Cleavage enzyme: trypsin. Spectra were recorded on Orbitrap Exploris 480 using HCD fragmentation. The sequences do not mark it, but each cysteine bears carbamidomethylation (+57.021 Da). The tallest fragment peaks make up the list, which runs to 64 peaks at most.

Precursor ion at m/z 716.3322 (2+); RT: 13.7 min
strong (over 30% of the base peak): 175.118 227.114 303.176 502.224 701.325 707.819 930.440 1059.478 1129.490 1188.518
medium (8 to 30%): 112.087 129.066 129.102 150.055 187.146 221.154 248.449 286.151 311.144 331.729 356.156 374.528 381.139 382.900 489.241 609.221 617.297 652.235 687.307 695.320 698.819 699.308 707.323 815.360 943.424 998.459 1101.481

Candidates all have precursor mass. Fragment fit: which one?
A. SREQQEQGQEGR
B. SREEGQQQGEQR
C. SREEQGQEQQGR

It is B, SREEGQQQGEQR. b and y ion matches: 5 for A, 12 for B and 8 for C.

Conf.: 99%
Identified fragments: Imm-R-17 = 112.087; y1 = 175.118; b2-17 = 227.114; y2-17 = 286.151; y2 = 303.176; b3-17 = 356.156; y4 = 489.241; b4 = 502.224; y5 = 617.297; b6 = 687.307; precursor-18^2+ = 707.323; precursor-17^2+ = 707.819; b7 = 815.360; y8 = 930.440; b8 = 943.424; y9 = 1059.478; a10 = 1101.481; b10 = 1129.490; y10 = 1188.518